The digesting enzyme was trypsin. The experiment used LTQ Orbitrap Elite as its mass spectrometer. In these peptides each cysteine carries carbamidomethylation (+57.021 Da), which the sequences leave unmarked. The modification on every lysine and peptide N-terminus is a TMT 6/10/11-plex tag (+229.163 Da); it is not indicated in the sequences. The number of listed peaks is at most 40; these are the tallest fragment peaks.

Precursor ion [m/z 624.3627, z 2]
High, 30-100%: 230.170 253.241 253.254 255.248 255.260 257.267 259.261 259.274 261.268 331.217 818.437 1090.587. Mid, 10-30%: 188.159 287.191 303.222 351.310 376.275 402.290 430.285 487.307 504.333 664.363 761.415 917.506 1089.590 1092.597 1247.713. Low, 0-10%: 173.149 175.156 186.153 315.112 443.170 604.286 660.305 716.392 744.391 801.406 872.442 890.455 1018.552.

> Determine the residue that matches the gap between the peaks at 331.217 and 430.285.
Spacing 99.068 -> valine (V), residue mass 99.068.

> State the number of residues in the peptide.
It has 7 residues.

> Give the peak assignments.
y1 +K = 376.275; y2 +Q = 504.333; y3 +C = 664.363; y4 +P = 761.415; y5 +G = 818.437; y6 +V = 917.506; b1 +T = 331.217; b2 +V = 430.285; b3 +G = 487.307; b5 +PC = 744.391; b6 +Q = 872.442; y5-NH3 = 801.406; a1 = 303.222; a2 = 402.290; a5 = 716.392; precursor = 1247.713; internal-GPC = 315.112; internal-GPCQ = 443.170; intact tag = 230.170

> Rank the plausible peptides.
TVGPCQK (prob. 0.99)

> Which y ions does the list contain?
y1, y2, y3, y4, y5 and y6.